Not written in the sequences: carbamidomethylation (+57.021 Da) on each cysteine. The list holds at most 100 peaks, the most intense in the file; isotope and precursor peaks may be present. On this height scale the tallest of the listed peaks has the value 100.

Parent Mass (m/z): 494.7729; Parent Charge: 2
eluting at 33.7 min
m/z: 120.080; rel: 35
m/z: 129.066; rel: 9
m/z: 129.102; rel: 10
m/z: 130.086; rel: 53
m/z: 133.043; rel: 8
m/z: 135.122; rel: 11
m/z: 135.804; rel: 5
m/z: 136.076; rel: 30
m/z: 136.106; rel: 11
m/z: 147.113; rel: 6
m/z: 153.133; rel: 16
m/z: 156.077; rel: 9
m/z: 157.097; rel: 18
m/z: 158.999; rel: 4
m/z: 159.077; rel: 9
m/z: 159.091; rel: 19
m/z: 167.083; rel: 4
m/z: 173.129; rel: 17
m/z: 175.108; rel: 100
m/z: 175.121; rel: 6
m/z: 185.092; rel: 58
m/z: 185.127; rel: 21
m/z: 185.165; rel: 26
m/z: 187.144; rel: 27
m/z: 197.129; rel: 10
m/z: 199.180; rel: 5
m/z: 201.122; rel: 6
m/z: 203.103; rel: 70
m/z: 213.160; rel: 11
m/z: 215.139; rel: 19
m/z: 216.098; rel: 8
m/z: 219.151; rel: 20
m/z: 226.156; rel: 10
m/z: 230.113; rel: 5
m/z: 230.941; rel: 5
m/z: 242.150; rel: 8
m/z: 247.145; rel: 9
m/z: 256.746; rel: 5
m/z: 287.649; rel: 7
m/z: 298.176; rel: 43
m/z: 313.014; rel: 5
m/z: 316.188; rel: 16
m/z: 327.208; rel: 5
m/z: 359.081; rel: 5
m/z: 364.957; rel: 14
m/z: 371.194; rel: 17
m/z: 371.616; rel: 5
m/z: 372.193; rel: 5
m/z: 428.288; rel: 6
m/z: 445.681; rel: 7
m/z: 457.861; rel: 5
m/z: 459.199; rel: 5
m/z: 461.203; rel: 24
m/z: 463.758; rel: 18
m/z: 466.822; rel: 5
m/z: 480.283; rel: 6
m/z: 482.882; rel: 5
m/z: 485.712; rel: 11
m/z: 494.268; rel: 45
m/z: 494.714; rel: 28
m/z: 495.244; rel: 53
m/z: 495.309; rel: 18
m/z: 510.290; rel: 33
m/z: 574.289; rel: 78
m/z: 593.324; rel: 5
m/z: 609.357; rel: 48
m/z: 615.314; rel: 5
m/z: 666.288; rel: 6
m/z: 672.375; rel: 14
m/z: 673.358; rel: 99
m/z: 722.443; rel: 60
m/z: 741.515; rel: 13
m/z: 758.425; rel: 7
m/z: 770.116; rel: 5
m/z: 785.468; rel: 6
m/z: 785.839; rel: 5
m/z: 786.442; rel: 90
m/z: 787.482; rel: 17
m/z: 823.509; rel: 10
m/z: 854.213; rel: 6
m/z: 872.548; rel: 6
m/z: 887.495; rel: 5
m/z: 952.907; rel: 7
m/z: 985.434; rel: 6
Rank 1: TTLVIM(ox)ER(+10) [99%]
Modifications: oxidation on M6 and a heavy SILAC label on R8
Chemical formula: C35[13C]6H75N7[15N]4O14S
Monoisotopic mass: 987.5298 Da
Share of listed intensity explained: 53%
Bond coverage: 6 of 7
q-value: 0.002
Source protein: Importin subunit beta-1 (KPNB1, Q14974)
Residues: 550-557
Neutral mass: 987.531 Da
Matched peaks: [(175.108, "a(2)"), (185.092, "b(2)-18"), (185.127, "y(1)"), (185.165, "int(LV-28)"), (187.144, "int(TL-28)"), (197.129, "int(TL-18)"), (203.103, "b(2)"), (213.160, "int(LV)"), (215.139, "int(TL)"), (287.649, "y(4)^2+"), (298.176, "b(3)-18"), (316.188, "b(3)"), (461.203, "y(3)"), (510.290, "y(4)-64"), (574.289, "y(4)"), (609.357, "y(5)-64"), (673.358, "y(5)"), (722.443, "y(6)-64"), (786.442, "y(6)"), (887.495, "y(7)")]

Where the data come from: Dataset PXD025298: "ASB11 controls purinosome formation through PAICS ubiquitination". Species: Homo sapiens. The study asks how the E3 ligase adaptor ASB11 controls purinosome formation through ubiquitination of the purine synthesis enzyme PAICS. Cells overexpressing ASB11 (heavy SILAC) or an empty vector (light SILAC) were treated with MG132 and mixed, and ubiquitinated peptides were enriched to map ASB11 substrates. The protein sample was treated with trypsin for digestion. Fragmentation mode: HCD.